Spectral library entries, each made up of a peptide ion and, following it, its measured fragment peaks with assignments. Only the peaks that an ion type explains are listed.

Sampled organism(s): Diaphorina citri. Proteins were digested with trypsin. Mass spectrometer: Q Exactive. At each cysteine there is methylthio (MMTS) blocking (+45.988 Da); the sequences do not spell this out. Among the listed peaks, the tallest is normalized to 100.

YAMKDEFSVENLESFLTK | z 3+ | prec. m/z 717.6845
207.113: 100 a2
230.150: 29 y2-H2O
235.107: 65 b2
248.161: 96 y2
361.247: 32 y3
595.349: 97 y5
706.375: 46 y6-H2O
724.390: 100 y6
738.321: 59 b6
837.469: 55 y7
885.394: 56 b7
951.508: 50 y8
954.404: 32 b8-H2O
955.400: 39 b8-NH3
972.422: 74 b8
1080.565: 56 y9
Confidence: 0.99

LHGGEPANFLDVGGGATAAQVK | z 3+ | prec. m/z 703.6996
147.113: 8 y1
169.097: 6 internal PA
200.103: 7 internal AQ
246.181: 10 y2
251.150: 20 b2
261.159: 7 internal FL
283.140: 13 internal PAN
296.147: 14 b6²⁺
331.665: 6 b7²⁺
356.229: 7 y3-H2O
357.215: 9 y3-NH3
374.241: 8 y3
376.186: 13 internal FLD
381.153: 6 internal HGGE
388.688: 16 b8²⁺
445.280: 16 y4
462.222: 34 b9²⁺
494.236: 39 b5
516.312: 14 y5
567.765: 11 b11-NH3²⁺
576.281: 9 b11²⁺
617.363: 23 y6
658.320: 11 internal PANFLD
662.324: 24 b7
688.396: 8 y7
745.417: 19 y8
776.368: 69 b8
802.440: 41 y9
859.461: 100 y10
923.435: 35 b9
958.524: 17 y11
1036.529: 9 b10
1073.566: 25 y12
1151.544: 29 b11
Confidence: 0.99